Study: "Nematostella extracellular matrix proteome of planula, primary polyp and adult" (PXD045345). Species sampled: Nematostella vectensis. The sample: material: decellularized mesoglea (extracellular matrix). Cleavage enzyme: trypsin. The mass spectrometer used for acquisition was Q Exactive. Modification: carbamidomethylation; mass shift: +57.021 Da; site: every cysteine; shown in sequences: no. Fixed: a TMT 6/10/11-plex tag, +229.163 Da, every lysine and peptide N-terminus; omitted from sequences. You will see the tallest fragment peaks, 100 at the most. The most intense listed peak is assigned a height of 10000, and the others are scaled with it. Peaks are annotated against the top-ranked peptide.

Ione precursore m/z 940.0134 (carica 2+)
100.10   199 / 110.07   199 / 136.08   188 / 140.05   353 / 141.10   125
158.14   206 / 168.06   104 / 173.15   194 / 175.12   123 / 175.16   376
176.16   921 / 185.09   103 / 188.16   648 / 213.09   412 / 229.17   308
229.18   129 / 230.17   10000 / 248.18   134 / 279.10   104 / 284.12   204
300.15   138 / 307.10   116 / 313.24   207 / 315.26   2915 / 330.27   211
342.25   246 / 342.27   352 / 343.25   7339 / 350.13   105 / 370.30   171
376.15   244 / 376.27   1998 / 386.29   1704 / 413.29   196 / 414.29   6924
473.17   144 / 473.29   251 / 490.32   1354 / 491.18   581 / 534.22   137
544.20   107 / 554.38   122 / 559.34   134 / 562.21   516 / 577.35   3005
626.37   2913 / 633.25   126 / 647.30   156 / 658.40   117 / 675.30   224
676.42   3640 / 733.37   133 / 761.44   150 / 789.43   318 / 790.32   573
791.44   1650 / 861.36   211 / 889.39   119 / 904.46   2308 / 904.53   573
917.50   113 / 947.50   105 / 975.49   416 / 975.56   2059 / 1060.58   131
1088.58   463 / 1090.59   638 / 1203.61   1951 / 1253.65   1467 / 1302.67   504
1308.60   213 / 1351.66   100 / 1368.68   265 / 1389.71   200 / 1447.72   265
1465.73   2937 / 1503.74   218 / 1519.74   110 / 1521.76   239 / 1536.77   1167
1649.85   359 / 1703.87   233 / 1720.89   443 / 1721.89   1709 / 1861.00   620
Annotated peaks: 376.27: y1, 490.32: y2, 577.35: y3, 676.42: y4, 791.44: y5, 904.53: y6, 975.56: y7, 1090.59: y8, 1253.65: y9, 1368.68: y10, 1465.73: y11, 733.37: y11^2+, 1536.77: y12, 343.25: b1, 414.29: b2, 626.37: b4, 789.43: b5, 904.46: b6, 975.49: b7, 1088.58: b8, 1203.61: b9, 1302.67: b10, 1389.71: b11, 1503.74: b12, 473.29: y2-NH3, 559.34: y3-H2O, 658.40: y4-H2O, 1351.66: y10-NH3, 1447.72: y11-H2O, 1519.74: y12-NH3, 315.26: a1, 386.29: a2, 761.44: a5, 947.50: a7, 1060.58: a8, 185.09: internal PD-CO, 213.09: internal PD, 279.10: internal DY, 284.12: internal APD, 300.15: internal DAL, 350.13: internal YDA, 376.15: internal PDY, 491.18: internal PDYD, 562.21: internal PDYDA, 675.30: internal PDYDAL, 136.08: immonium Y, 230.17: intact tag
Best candidate: LAPDYDALDVSNK
Estimated probability: 99%
Modifications: only the fixed ones | Chemical formula: C78[13C]8H137N17[15N]2O27 | Monoisotopic mass: 1878.0140 Da | Matched intensity: 85% | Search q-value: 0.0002 | Protein: Large ribosomal subunit protein uL23 N-terminal domain-containing protein (NEMVEDRAFT_v1g160446, A7RM97) | Organism: Nematostella vectensis | Measured neutral mass: 1878.012 Da | Order not shown by the fragments: none